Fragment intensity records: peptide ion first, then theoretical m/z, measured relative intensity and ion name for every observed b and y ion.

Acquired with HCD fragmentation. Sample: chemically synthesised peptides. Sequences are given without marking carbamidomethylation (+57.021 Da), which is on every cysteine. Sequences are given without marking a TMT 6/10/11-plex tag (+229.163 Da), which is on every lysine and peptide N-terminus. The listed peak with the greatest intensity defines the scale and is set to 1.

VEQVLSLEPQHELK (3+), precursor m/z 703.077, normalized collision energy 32
329.239 : 0.050 b1
376.276 : 0.225 y1
378.234 : 0.475 y4²⁺
442.264 : 0.025 y5²⁺
458.281 : 0.075 b2
489.360 : 0.400 y2
490.790 : 1.000 y6²⁺
555.311 : 0.050 y7²⁺
586.340 : 0.175 b3
611.853 : 0.025 y8²⁺
618.402 : 0.425 y3
655.369 : 0.025 y9²⁺
685.408 : 0.350 b4
745.414 : 0.075 b11²⁺
755.461 : 0.400 y4
798.492 : 0.250 b5
809.936 : 0.125 b12²⁺
866.478 : 0.100 b13²⁺
883.520 : 0.075 y5
885.524 : 0.300 b6
980.573 : 0.575 y6
998.608 : 0.150 b7
1109.615 : 0.050 y7
1127.651 : 0.675 b8
1309.731 : 0.025 y9
1352.762 : 0.075 b10

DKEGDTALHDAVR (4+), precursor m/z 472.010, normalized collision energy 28
175.119 : 0.067 y1
299.159 : 0.667 y5²⁺
345.224 : 0.200 y3
355.701 : 0.133 y6²⁺
441.743 : 0.267 y8²⁺
460.251 : 0.600 y4
475.929 : 0.133 b9³⁺
502.277 : 0.667 b5²⁺
514.281 : 0.200 y12³⁺
537.951 : 0.067 b11³⁺
552.800 : 0.333 b6²⁺
588.319 : 1.000 b7²⁺
597.310 : 0.400 y5
644.861 : 0.667 b8²⁺

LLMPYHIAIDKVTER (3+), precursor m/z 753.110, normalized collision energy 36
175.119 : 0.640 y1
304.162 : 0.030 y2
343.254 : 0.600 b1
405.209 : 0.060 y3
431.271 : 0.490 y5²⁺
456.338 : 0.730 b2
492.781 : 0.470 b6²⁺
504.278 : 0.030 y4
545.327 : 0.030 y7²⁺
549.323 : 0.090 b7²⁺
580.845 : 0.080 y8²⁺
584.841 : 0.090 b8²⁺
587.379 : 1.000 b3
637.388 : 0.140 y9²⁺
684.432 : 0.090 b4
705.917 : 0.230 y10²⁺
787.449 : 0.040 y11²⁺
835.975 : 0.330 y12²⁺
847.495 : 0.800 b5
861.536 : 0.240 y5
901.495 : 0.080 y13²⁺
958.037 : 0.080 y14²⁺
976.562 : 0.140 y6
977.584 : 0.060 b13²⁺
984.554 : 0.120 b6
1089.646 : 0.140 y7
1160.684 : 0.340 y8
1273.768 : 0.160 y9
1410.827 : 0.050 y10

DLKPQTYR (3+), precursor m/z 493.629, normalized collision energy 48
175.119 : 0.900 y1
284.148 : 0.010 y4²⁺
338.182 : 0.170 y2
345.197 : 1.000 b1
408.273 : 0.970 b3²⁺
439.230 : 0.110 y3
456.800 : 0.050 b4²⁺
458.281 : 0.320 b2
511.303 : 0.030 y6²⁺
520.829 : 0.240 b5²⁺
567.289 : 0.040 y4
567.845 : 0.150 y7²⁺
571.353 : 0.030 b6²⁺
652.884 : 0.030 b7²⁺
664.341 : 0.410 y5

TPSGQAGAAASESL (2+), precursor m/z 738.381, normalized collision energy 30
132.102 : 0.185 y1
219.134 : 0.703 y2
331.218 : 0.333 b1
348.177 : 0.074 y3
435.209 : 0.111 y4
506.246 : 0.074 y5
515.303 : 0.074 b3
572.324 : 0.074 b4
577.283 : 0.074 y6
700.383 : 0.481 b5
771.420 : 0.481 b6
828.441 : 0.407 b7
899.478 : 1.000 b8
970.516 : 1.000 b9
1041.553 : 0.963 b10
1128.585 : 0.296 b11
1145.543 : 0.037 y13
1257.627 : 0.185 b12

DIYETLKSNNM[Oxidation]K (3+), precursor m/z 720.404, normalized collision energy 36
345.197 : 1.000 b1
376.276 : 0.400 y1
458.281 : 0.470 b2
523.311 : 0.040 y2
598.347 : 0.050 y6²⁺
621.345 : 0.260 b3
637.354 : 0.040 y3
654.889 : 0.040 y7²⁺
661.392 : 0.600 b7²⁺
704.908 : 0.180 b8²⁺
705.413 : 0.220 y8²⁺
750.387 : 0.410 b4
751.397 : 0.140 y4
761.930 : 0.200 b9²⁺
769.934 : 0.040 y9²⁺
818.951 : 0.250 b10²⁺
838.429 : 0.100 y5
851.435 : 0.240 b5
892.469 : 0.030 b11²⁺
908.008 : 0.030 y11²⁺
964.519 : 0.120 b6

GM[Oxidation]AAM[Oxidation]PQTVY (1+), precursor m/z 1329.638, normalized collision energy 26
434.227 : 0.050 b2
505.264 : 0.100 b3
576.301 : 0.290 b4
607.309 : 0.150 y5
723.337 : 1.000 b5
754.344 : 0.060 y6
948.448 : 0.170 b7
1049.496 : 0.260 b8
1148.564 : 0.640 b9

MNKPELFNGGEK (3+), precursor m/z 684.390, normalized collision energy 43
361.211 : 0.430 b1
376.276 : 0.770 y1
416.759 : 0.380 b3²⁺
465.286 : 0.030 b4²⁺
475.254 : 0.360 b2
505.318 : 0.130 y2
529.807 : 1.000 b5²⁺
562.340 : 0.190 y3
586.349 : 0.250 b6²⁺
619.361 : 0.450 y4
659.883 : 0.070 b7²⁺
716.905 : 0.080 b8²⁺
733.404 : 0.320 y5
745.416 : 0.050 b9²⁺
773.926 : 0.030 b10²⁺
788.959 : 0.040 y10²⁺
832.512 : 0.120 b3
838.448 : 0.030 b11²⁺
845.980 : 0.040 y11²⁺
880.473 : 0.220 y6
993.557 : 0.090 y7
1058.607 : 0.080 b5
1122.599 : 0.030 y8
1171.691 : 0.040 b6
1219.652 : 0.210 y9

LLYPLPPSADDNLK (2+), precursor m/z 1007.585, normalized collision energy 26
343.254 : 0.140 b1
376.276 : 0.060 y1
456.338 : 0.360 b2
489.360 : 0.010 y2
593.319 : 0.120 y9²⁺
603.403 : 0.180 y3
619.402 : 1.000 b3
698.388 : 0.030 y11²⁺
716.454 : 0.040 b4
718.430 : 0.120 y4
779.919 : 0.060 y12²⁺
829.539 : 0.680 b5
833.457 : 0.020 y5
836.461 : 0.020 y13²⁺
904.494 : 0.020 y6
926.591 : 0.020 b6
991.526 : 0.030 y7
1088.578 : 0.070 y8
1181.713 : 0.010 b9
1185.631 : 0.840 y9
1296.740 : 0.070 b10
1298.715 : 0.060 y10
1395.768 : 0.820 y11
1411.767 : 0.120 b11
1558.831 : 0.180 y12
1638.894 : 0.030 b13
1671.916 : 0.080 y13